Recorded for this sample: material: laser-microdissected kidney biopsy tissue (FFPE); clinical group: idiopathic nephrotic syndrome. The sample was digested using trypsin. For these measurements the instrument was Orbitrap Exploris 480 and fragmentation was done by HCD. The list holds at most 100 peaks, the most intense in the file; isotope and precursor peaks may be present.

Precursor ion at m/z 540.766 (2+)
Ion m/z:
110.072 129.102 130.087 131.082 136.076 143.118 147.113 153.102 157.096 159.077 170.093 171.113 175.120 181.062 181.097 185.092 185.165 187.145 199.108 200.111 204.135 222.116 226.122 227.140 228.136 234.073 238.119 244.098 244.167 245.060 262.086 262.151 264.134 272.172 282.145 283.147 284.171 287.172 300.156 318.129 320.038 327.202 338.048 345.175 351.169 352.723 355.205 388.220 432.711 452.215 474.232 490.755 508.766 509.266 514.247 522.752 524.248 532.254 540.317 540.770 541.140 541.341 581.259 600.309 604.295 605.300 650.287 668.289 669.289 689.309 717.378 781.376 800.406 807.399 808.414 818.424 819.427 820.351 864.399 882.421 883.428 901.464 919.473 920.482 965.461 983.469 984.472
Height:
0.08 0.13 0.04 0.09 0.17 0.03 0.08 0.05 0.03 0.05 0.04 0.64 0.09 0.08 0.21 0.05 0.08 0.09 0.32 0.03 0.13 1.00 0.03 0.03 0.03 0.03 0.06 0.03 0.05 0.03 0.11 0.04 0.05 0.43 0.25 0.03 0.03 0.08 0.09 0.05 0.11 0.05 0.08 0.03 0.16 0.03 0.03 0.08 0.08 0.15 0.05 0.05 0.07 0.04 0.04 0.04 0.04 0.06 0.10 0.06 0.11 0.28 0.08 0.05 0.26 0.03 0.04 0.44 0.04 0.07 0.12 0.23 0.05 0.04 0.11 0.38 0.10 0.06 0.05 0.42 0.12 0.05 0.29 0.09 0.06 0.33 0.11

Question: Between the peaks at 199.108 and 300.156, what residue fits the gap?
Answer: The spacing of 101.048 matches threonine (T), whose residue mass is 101.048.

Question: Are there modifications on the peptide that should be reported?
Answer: Yes, as follows: oxidation on M8.

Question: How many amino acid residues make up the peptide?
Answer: 10 residues in total.

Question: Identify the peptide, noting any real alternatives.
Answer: PTTLSETM[+15.9949]GK [very strong]

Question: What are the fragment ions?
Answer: 147.113 -> y1 +K, 204.135 -> y2 +G, 351.169 -> y3 +M[+15.9949], 452.215 -> y4 +T, 581.259 -> y5 +E, 668.289 -> y6 +S, 781.376 -> y7 +L, 882.421 -> y8 +T, 983.469 -> y9 +T, 199.108 -> b2 +PT, 300.156 -> b3 +T, 129.102 -> y1-H2O, 130.087 -> y1-NH3, 287.172 -> y3-CH4SO, 388.220 -> y4-CH4SO, 604.295 -> y6-CH4SO, 650.287 -> y6-H2O, 717.378 -> y7-CH4SO, 818.424 -> y8-CH4SO, 432.711 -> y8-H2O^2, 919.473 -> y9-CH4SO, 965.461 -> y9-H2O, 181.097 -> b2-H2O, 282.145 -> b3-H2O, 171.113 -> a2, 508.766 -> prec-CH4SO^2, 532.254 -> prec-NH3^2, 318.129 -> internal SET, 200.111 -> b2 13C, 283.147 -> b3-H2O 13C, 509.266 -> prec-CH4SO^2 13C, 605.300 -> y6-CH4SO 13C, 669.289 -> y6 13C, 819.427 -> y8-CH4SO 13C, 883.428 -> y8 13C, 920.482 -> y9-CH4SO 13C, 984.472 -> y9 13C

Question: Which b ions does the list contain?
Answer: b2 and b3.

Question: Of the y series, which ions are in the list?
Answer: y1, y2, y3, y4, y5, y6, y7, y8 and y9.